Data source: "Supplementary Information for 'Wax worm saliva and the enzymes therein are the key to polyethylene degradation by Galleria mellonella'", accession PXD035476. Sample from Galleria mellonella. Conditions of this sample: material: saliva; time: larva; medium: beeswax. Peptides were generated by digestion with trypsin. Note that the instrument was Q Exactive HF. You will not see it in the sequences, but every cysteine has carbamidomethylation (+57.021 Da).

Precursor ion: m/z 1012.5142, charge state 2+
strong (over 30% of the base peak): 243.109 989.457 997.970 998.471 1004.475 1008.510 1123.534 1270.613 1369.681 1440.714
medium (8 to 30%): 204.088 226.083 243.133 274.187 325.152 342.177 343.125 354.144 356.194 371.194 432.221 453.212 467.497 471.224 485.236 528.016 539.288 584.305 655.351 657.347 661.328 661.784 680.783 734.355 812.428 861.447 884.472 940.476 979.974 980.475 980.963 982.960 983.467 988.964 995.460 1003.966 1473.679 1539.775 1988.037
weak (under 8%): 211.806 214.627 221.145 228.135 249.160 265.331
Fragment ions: 243.109: internal QN, 243.133: b2, 342.177: internal QNV, 371.194: b3, 432.221: y3, 471.224: internal EQNV, 485.236: b4, 584.305: b5, 655.351: b6, 661.328: y5, 861.447: y7, 1008.510: y8, 1123.534: y9, 1270.613: y10, 1369.681: y11, 1440.714: y12, 1539.775: y13
Suggested sequence: IEQNVAVFDFSLTQQER
P(correct): 99%
Other contenders: nothing close
PTMs: none | Precursor error: +6.3 ppm | Share of listed intensity explained: 46% | Cleavages seen: 11 of 16 | Protein match: Aldo-keto reductase AKR2E4-like (LOC113514035, A0ABM3N0R4) | Measured neutral mass: 2023.014 Da | Order not fixed by the main ion series: I1-E2, S11-L12, T13-Q14, Q15-R17